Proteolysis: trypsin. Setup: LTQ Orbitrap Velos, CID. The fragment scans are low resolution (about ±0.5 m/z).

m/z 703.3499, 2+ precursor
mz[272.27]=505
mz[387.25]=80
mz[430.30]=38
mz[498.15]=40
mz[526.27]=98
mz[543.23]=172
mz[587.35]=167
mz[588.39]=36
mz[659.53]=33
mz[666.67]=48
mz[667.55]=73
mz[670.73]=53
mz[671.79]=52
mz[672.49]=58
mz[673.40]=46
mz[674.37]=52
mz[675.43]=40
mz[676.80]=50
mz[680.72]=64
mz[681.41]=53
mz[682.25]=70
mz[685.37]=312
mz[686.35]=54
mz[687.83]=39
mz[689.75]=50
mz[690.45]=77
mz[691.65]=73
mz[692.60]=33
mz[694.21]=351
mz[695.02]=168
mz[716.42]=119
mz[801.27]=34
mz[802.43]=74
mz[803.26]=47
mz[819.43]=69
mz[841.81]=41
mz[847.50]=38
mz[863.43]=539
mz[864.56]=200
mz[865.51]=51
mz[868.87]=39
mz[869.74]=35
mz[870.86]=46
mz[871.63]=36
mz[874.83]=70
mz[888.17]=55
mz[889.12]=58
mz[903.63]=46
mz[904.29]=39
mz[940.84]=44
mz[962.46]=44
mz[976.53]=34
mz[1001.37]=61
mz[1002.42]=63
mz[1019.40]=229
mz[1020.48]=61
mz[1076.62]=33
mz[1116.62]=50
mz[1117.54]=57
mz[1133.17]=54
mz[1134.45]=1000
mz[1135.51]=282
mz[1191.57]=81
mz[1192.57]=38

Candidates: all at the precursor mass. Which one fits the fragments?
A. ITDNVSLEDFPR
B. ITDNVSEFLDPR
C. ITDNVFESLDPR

ITDNVFESLDPR, labeled C. Matched b and y ion counts: 7 for A, 9 for B and 13 for C.

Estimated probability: 99%
Assigned peaks:
- 1134.45: b10
- 863.43: y7
- 272.27: y2
- 694.21: prec-H2O 2+
- 1135.51: b10 iso1
- 1019.40: b9
- 864.56: y7 iso1
- 543.23: b5
- 587.35: y5
- 716.42: y6
- 526.27: b5-NH3
- 1191.57: y10
- 387.25: y3
- 690.45: b6
- 802.43: b7-NH3
- 819.43: b7
- 1002.42: b9-NH3
- 1020.48: b9 iso1
- 1117.54: b10-NH3
- 1116.62: b10-H2O
- 803.26: b7-NH3 iso1
- 962.46: y8
- 1192.57: y10 iso1
- 588.39: y5 iso1
- 1076.62: y9